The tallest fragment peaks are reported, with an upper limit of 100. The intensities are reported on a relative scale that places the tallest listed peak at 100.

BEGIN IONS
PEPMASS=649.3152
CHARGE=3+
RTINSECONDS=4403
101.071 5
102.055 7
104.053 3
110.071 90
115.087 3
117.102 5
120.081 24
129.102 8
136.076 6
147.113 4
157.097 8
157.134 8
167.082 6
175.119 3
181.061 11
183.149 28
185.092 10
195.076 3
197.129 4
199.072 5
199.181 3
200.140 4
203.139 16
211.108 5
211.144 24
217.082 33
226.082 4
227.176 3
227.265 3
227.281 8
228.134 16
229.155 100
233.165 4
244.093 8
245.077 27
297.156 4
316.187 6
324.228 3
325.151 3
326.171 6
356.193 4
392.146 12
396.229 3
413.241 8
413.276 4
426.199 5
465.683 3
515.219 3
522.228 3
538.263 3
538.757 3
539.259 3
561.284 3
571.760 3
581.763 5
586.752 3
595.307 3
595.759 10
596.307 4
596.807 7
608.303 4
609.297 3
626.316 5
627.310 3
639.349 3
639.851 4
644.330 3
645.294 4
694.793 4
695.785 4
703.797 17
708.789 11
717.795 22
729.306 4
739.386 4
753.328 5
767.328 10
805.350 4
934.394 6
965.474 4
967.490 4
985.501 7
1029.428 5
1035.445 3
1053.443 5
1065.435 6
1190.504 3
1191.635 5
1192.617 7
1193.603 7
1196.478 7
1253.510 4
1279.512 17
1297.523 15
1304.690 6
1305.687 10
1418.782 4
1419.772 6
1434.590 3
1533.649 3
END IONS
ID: DEFIYHEMMTHVPLLA (0.99)
PTMs: none | Elemental formula: C89H132N20O25S2 | Calculated mass: 1944.9114 Da | Precursor error: +6.4 ppm | Explained intensity: 38% | Neutral mass: 1944.924 Da | Specificity: one end was not made by the enzyme | Residues the ladder does not order: D1-E2, I4-H6, P13-L14, L15-A16
Ions assigned: y2 = 203.139, y4 = 413.276, b2 = 245.077, b3 = 392.146, b6 = 805.350, b7 = 934.394, b8 = 1065.435, b9 = 1196.478, b10 = 1297.523, b11 = 1434.590, b11^2 = 717.795, b12 = 1533.649, b12^2 = 767.328, b10-18 = 1279.512, b11-18^2 = 708.789, a2 = 217.082, int(PLL) = 324.228, int(FIYH) = 561.284, imm. E = 102.055, imm. M = 104.053, imm. H = 110.071, imm. F = 120.081, imm. Y = 136.076

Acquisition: The enzyme used for digestion was trypsin. Dissociation method: HCD.